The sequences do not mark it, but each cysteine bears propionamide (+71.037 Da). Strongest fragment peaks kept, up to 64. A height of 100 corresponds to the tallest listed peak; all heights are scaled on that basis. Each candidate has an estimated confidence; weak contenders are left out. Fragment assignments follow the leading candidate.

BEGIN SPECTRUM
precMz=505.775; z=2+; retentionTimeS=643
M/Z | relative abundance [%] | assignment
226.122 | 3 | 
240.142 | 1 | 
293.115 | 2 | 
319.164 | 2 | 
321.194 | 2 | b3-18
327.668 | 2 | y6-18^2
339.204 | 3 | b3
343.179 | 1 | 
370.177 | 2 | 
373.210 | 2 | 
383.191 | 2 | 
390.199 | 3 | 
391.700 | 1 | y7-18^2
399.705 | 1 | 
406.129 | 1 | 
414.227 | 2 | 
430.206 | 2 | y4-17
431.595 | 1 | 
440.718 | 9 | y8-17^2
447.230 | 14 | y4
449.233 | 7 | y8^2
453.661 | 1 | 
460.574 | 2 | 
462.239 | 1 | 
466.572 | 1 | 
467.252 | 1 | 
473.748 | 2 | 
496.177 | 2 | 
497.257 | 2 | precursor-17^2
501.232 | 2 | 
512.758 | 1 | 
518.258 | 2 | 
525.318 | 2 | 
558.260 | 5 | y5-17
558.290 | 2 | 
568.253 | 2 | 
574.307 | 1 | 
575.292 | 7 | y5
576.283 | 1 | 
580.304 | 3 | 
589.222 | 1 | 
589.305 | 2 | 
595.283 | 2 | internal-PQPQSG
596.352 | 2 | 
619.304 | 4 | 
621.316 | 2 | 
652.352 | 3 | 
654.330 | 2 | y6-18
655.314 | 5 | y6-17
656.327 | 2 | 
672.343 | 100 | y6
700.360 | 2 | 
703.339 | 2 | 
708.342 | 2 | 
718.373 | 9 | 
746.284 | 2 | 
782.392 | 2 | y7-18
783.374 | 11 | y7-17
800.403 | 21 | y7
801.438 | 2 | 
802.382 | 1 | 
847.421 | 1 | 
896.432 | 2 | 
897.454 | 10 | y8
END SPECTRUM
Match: LPQPQSGQR
Confidence in the match: 99%
Modified residues: none
Elemental formula: C42H71N15O14
Calculated monoisotopic mass: 1009.5305 Da
Share of listed intensity explained: 70%
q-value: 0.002
Cleavage: one end was not made by the enzyme
Stretches of unproven order: S6-R9

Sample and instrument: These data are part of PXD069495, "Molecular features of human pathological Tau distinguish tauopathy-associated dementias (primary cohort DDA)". The sample derives from Homo sapiens. The sample: material: cerebral cortex; clinical group: Alzheimer disease; extract: sarkosyl-insoluble fraction. Proteins were cut into peptides with trypsin. The spectra were recorded on timsTOF Pro.